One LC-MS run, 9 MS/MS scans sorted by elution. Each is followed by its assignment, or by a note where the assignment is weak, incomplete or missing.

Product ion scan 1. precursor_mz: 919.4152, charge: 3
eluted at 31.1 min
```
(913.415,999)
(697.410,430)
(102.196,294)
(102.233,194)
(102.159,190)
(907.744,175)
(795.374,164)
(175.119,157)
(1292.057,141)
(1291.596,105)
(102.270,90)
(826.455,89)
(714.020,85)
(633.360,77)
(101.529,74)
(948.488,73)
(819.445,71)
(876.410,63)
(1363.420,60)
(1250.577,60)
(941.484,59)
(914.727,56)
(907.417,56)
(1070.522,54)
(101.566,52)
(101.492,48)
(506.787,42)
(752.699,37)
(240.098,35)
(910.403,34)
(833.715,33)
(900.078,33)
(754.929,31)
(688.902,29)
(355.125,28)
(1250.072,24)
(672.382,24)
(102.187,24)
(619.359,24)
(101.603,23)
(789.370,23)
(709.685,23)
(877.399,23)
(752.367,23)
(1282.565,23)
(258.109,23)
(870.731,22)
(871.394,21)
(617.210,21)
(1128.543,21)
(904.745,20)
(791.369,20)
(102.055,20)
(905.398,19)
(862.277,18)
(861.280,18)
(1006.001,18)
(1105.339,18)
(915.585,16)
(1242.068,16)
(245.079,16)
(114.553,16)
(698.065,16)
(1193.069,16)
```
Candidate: EQDEDEDEDE[Methyl]DKPRPSRPSQGKR
P(correct): 50%
Runners-up: EQDEDEDED[Methyl]EDKPRPSRPSQGKR, 15%; EQDEDEDE[Methyl]DEDKPRPSRPSQGKR, 10%; EQDEDEDEDED[Methyl]KPRPSRPSQGKR, 10%; anything else, 15%
Observed mass: 2755.224 Da
Fragment ions (top candidate): a1 102.055 | y1 175.119 | b2-H2O 240.098 | int(DE) 245.079 | b2 258.109 | b3-H2O 355.125 | y9++ 506.787 | b5 617.210 | y11++ 633.360 | y6 672.382 | y12-NH3++ 688.902 | y12++ 697.410 | y13++ 754.929 | y20+++ 795.374 | y14++ 826.455 | y21+++ 833.715 | b7 861.280 | b7 isotope 862.277 | prec-H2O+++ 913.415 | y16++ 948.488 | y17++ 1006.001 | y18++ 1070.522 | b9 1105.339 | y21++ 1250.072 | y21++ isotope 1250.577 | b22-H2O++ 1282.565 | b11 1363.420

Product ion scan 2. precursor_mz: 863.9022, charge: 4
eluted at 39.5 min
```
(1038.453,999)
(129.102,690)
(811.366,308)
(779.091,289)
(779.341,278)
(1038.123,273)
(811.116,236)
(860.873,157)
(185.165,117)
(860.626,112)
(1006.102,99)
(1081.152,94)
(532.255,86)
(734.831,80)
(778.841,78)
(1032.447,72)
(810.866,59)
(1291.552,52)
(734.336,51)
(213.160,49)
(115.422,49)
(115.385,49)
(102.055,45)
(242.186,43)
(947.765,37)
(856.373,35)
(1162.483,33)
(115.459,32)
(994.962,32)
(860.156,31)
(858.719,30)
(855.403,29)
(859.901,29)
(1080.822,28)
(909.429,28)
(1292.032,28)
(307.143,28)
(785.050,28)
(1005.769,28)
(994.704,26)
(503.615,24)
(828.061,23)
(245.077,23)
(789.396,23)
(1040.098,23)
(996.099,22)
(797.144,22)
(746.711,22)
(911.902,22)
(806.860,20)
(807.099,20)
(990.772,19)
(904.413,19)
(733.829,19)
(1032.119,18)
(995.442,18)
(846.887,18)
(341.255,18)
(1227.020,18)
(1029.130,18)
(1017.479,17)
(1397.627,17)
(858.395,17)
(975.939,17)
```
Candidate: VIKPPTDEQQQRPQEEEEEEEDEKPQC[Carbamidomethyl]K
P(correct): 90%
Observed mass: 3451.580 Da
Order taken from the database: V1-I2, P5-E18, E23-K24, P25-Q26, C27-K28
Fragment ions: imm. E 102.055 | y1-H2O 129.102 | a2 185.165 | b2 213.160 | y2 307.143 | b3 341.255 | y4 532.255 | y25++++ 778.841 | y6 789.396 | y26++++ 810.866 | y7 904.413 | y24+++ 1005.769 | y25+++ 1038.123 | y26+++ 1080.822 | y26+++ isotope 1081.152 | y9 1162.483 | y10 1291.552

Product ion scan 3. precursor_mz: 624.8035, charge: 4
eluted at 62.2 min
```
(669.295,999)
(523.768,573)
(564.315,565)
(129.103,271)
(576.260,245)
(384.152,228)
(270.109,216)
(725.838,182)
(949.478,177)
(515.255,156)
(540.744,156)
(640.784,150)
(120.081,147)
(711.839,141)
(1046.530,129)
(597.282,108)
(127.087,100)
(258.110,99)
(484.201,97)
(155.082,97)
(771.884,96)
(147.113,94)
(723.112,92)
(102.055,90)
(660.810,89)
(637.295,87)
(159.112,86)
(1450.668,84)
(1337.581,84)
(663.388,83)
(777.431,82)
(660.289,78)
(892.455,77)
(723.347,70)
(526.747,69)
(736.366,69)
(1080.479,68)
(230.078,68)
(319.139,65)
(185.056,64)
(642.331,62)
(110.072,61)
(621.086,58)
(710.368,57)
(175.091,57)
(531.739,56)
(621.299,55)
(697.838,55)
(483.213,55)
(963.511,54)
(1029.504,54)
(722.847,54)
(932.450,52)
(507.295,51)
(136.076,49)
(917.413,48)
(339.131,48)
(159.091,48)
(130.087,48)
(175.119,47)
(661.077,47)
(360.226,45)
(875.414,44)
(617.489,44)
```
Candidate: SVEMHHEALTEALPGDNVGFNVK via the M+2 peak
P(correct): 90%
Observed mass: 2495.185 Da (M+2 peak)
Order taken from the database: S1-L13, N21-V22
Fragment ions: imm. E 102.055 | imm. H 110.072 | imm. F 120.081 | y1-H2O 129.103 | y1-NH3 130.087 | y1 147.113 | a2 159.112 | int(PGD) 270.109 | int(GFN) 319.139 | y3 360.226 | int(PGDN) 384.152 | y4 507.295 | y10-NH3++ 515.255 | y10++ 523.768 | y5 564.315 | y6 663.388 | y7 777.431 | y8 892.455 | y9-NH3 932.450 | y9 949.478 | y10-NH3 1029.504 | y10 1046.530

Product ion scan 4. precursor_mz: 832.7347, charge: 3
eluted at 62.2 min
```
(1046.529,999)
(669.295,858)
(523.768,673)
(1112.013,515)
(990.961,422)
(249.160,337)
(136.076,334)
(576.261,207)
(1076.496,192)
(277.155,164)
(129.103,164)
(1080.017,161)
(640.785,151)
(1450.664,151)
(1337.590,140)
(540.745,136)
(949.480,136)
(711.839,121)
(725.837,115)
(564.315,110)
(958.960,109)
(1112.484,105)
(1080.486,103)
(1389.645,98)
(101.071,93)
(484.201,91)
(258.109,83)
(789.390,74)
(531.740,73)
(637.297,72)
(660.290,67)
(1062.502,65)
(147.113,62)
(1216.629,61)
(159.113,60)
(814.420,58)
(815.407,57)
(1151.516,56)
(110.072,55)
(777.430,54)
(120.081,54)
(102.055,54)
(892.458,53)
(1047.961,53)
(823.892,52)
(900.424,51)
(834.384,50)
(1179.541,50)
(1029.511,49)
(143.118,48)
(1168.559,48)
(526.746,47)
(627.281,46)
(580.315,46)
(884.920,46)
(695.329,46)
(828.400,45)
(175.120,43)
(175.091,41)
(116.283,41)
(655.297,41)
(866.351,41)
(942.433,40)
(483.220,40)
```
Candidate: SVEM[Oxidation]HHEALTEGLPGDNVGFNVK
P(correct): 35%
Runners-up: anything else, 65%
Observed mass: 2495.182 Da
Fragment ions: imm. E 102.055 | imm. H 110.072 | imm. F 120.081 | y1-H2O 129.103 | y1 147.113 | a2 159.113 | int(PGDNV) 483.220 | y10++ 523.768 | y5 564.315 | b10++ 576.261 | y11++ 580.315 | b11++ 640.785 | b12-H2O++ 660.290 | b12++ 669.295 | b13++ 725.837 | y7 777.430 | b7 866.351 | y8 892.458 | y9 949.480 | y10-NH3 1029.511 | y10 1046.529 | b10 1151.516 | y12 1216.629 | b12 1337.590 | b13 1450.664

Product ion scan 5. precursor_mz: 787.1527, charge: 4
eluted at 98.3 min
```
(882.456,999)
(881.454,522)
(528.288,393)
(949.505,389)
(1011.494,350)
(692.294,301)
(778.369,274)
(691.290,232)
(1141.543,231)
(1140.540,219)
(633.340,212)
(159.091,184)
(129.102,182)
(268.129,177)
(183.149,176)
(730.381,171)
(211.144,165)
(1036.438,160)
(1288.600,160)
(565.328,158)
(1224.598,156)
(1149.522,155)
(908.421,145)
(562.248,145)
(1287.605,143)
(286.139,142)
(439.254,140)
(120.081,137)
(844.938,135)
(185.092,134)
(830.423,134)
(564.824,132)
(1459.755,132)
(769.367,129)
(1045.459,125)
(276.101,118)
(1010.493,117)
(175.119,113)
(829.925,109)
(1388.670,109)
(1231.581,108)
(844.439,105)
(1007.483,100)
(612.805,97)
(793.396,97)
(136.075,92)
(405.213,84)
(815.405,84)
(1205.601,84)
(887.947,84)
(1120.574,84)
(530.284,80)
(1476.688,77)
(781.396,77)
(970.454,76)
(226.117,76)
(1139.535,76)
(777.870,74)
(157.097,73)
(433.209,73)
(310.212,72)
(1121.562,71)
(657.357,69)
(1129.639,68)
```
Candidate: YAVIC[Carbamidomethyl]QEN[Deamidated]GLVPIVEPEILVDGSHDIHK
P(correct): 75%
Runners-up: YAVIC[Carbamidomethyl]Q[Deamidated]ENGLVPIVEPEILVDGSHDIHK, 5%; anything else, 20%
Observed mass: 3144.582 Da
Fragment ions (top candidate): y1-H2O 129.102 | imm. Y 136.075 | y17+++ 633.340 | y13++ 730.381 | y7 793.396 | y15++ 844.439 | y15++ isotope 844.938 | y8 908.421 | y17++ 949.505 | y9 1007.483 | b9 1036.438 | y10 1120.574 | b10 1149.522 | y13 1459.755

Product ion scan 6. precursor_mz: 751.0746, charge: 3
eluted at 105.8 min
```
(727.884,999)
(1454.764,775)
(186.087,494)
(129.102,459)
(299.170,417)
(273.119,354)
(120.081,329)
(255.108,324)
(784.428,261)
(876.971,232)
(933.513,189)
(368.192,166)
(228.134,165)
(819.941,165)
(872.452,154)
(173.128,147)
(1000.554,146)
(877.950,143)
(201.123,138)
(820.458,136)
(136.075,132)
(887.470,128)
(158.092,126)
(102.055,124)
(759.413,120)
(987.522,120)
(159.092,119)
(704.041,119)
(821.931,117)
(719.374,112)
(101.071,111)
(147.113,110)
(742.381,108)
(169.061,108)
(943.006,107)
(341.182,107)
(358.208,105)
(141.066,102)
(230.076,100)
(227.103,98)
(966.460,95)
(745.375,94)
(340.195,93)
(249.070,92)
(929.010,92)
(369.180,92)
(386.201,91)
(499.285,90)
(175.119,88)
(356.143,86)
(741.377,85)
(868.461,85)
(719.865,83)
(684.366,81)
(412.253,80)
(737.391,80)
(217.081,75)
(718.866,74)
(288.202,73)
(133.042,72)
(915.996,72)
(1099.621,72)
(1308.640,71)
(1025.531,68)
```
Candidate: ANSLLNALPEEVIQHTFNLK
P(correct): 99%
Observed mass: 2250.202 Da
Order taken from the database: A1-N2, P9-E11, H15-L19
Fragment ions: imm. Q 101.071 | imm. E 102.055 | imm. F 120.081 | y1-H2O 129.102 | y1 147.113 | a2 158.092 | b2-NH3 169.061 | int(SL-CO) 173.128 | b2 186.087 | int(SL) 201.123 | int(PE) 227.103 | int(LN) 228.134 | b3-H2O 255.108 | b3 273.119 | int(LNA) 299.170 | int(PEE) 356.143 | a4 358.208 | b4-H2O 368.192 | b4-NH3 369.180 | b4 386.201 | int(LLNA) 412.253 | b5 499.285 | b7 684.366 | y12-NH3++ 719.374 | y12++ 727.884 | y6-NH3 742.381 | y6 759.413 | y13++ 784.428 | y14++ 819.941 | y15-NH3++ 868.461 | y15++ 876.971 | y7 887.470 | y16++ 933.513 | y8 1000.554 | y9 1099.621 | y12 1454.764

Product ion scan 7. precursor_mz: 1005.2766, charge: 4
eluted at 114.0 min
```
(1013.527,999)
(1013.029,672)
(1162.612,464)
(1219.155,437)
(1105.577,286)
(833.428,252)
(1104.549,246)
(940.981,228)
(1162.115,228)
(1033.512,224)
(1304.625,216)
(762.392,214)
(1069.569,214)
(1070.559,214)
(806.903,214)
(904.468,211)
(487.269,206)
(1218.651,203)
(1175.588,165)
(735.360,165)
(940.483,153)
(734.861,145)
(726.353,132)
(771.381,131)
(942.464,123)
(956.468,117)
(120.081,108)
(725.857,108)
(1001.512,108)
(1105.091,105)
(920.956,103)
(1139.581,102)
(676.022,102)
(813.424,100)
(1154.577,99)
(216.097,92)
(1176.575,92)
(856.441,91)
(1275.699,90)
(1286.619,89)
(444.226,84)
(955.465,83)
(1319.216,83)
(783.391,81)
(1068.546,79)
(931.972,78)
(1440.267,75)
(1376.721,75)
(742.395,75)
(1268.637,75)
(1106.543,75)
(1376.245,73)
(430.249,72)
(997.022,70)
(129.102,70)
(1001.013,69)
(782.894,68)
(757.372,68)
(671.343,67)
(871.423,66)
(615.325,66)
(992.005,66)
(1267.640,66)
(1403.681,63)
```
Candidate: TNDRPSIGNLAGANSLLN[Deamidated]ALPEEVIQHTFNLKSQQAR
P(correct): 35%
Runners-up: TNDRPSIGNLAGAN[Deamidated]SLLNALPEEVIQHTFNLKSQQAR, 15%; TNDRPSIGNLAGANSLLNALPEEVIQHTFNLKSQQAR via the M+1 peak, 10%; TNDRPSIGNLAGANSLLNALPEEVIQHTFN[Deamidated]LKSQQAR, 5%; anything else, 35%
Observed mass: 4017.077 Da
Fragment ions (top candidate): imm. F 120.081 | b2 216.097 | b15-H2O++ 725.857 | b15-NH3++ 726.353 | b15++ 734.861 | b15++ isotope 735.360 | b16-NH3++ 782.894 | b16-NH3++ isotope 783.391 | b19-H2O++ 931.972 | b19++ 940.981 | b9 955.465 | prec-NH3++++ 1001.013 | y17++ 1013.029 | y17++ isotope 1013.527 | b10 1068.546 | y18++ 1069.569 | y19++ 1105.091 | b11 1139.581 | y20++ 1162.612 | y21++ 1219.155 | b13 1267.640 | b13 isotope 1268.637 | y22++ 1275.699 | y23++ 1319.216 | y24++ 1376.245 | y26++ 1440.267

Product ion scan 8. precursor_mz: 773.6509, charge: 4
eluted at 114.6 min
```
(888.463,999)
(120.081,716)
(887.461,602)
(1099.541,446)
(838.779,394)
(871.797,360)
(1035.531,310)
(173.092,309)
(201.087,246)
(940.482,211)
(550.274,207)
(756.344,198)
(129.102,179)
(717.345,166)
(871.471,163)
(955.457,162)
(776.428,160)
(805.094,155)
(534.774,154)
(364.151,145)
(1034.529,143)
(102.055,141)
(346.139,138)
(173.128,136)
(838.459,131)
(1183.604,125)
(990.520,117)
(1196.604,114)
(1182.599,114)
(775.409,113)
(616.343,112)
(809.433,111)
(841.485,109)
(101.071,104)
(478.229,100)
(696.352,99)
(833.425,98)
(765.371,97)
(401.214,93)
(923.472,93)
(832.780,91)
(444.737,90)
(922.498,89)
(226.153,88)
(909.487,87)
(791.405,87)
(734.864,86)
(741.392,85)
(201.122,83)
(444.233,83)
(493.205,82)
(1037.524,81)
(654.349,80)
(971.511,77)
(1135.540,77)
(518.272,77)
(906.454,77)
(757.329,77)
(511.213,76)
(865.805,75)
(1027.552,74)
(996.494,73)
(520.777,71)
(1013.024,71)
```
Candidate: TNDRPSIGNLAGANSLLNALPEEVIQHTF
P(correct): 90%
Observed mass: 3090.574 Da
Order taken from the database: T1-N9, A11-G12, A13-S15, L17-A19, P21-F29
Fragment ions: imm. Q 101.071 | imm. E 102.055 | imm. F 120.081 | b9++ 478.229 | b10++ 534.774 | y9++ 550.274 | int(PEEVIQ) 696.352 | b15++ 734.864 | b16++ 791.405 | b19++ 940.482 | b9 955.457 | y9 1099.541 | b12 1196.604

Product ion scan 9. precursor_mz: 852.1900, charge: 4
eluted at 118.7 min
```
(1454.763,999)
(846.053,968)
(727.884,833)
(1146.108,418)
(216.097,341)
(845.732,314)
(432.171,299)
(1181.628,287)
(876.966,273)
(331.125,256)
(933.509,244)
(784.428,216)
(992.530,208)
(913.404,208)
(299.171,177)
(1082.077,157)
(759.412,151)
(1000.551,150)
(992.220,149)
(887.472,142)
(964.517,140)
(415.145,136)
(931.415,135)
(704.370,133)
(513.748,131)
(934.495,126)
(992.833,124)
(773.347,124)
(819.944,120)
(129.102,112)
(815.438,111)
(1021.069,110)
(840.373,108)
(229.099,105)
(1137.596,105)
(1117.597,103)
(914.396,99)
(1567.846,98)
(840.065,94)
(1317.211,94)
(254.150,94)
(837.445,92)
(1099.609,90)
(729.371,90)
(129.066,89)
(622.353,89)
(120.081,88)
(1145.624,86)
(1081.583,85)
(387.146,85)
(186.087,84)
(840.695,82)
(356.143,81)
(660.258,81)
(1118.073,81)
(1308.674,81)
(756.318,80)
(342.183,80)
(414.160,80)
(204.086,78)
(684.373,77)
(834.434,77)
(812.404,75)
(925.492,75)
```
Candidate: not identified
Observed mass: 3404.731 Da

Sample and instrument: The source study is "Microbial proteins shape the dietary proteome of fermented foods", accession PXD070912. Conditions of this sample: material: tempeh; extract: SDS lysate, S-Trap tryptic peptides. Cleaved with trypsin. Precursors were fragmented using HCD; instrument: Orbitrap Exploris 480.